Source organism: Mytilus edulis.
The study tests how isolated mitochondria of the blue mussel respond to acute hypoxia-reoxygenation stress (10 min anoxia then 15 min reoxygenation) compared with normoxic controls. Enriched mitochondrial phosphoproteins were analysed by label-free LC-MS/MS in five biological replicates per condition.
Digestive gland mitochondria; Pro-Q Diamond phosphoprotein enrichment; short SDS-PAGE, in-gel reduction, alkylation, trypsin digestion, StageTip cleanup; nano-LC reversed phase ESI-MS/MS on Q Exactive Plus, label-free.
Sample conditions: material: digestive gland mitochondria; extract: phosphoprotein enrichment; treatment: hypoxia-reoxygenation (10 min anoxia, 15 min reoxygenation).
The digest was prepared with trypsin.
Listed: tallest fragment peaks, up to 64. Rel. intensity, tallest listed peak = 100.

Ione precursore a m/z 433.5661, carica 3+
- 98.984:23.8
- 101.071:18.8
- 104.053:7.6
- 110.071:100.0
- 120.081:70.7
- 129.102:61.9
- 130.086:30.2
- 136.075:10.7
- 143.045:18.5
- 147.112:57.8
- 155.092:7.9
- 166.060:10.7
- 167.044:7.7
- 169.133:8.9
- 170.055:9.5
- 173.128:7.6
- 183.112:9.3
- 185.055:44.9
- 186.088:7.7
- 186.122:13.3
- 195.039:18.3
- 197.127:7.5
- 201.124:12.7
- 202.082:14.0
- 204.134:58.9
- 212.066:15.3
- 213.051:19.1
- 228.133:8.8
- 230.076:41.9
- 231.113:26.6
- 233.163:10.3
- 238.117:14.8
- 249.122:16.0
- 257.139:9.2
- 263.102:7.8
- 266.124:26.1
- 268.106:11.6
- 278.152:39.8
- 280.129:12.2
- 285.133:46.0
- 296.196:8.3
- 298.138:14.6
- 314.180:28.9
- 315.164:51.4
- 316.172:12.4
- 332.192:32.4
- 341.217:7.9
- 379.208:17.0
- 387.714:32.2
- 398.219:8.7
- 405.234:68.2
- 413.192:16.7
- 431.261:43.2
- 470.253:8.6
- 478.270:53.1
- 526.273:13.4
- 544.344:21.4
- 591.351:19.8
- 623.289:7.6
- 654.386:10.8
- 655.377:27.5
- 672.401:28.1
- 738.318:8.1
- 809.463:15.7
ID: DNLFHQIVQGK (0.99)
Modifications: none | Calculated monoisotopic mass: 1297.6779 Da | Precursor error: -1.1 ppm | Intensity explained: 66% | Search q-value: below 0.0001 | Precursor neutral mass: 1297.676 Da | Stretches of unproven order: D1-N2, L3-F4
Peak identities: imm. Q (101.071), imm. H (110.071), imm. F (120.081), y1-18 (129.102), y1-17 (130.086), y1 (147.112), internal QG (186.088), y2-18 (186.122), a2 (202.082), y2 (204.134), b2-18 (212.066), b2-17 (213.051), internal NL (228.133), b2 (230.076), internal FH-28 (257.139), internal HQ (266.124), internal FH (285.133), y3-18 (314.180), a3 (315.164), y3 (332.192), internal QIV (341.217), internal HQI (379.208), internal LFH (398.219), y7^2 (405.234), internal FHQ (413.192), y4 (431.261), y8-17^2 (470.253), internal LFHQ (526.273), y5 (544.344), y6-17 (655.377), y6 (672.401), b6-17 (738.318), y7 (809.463)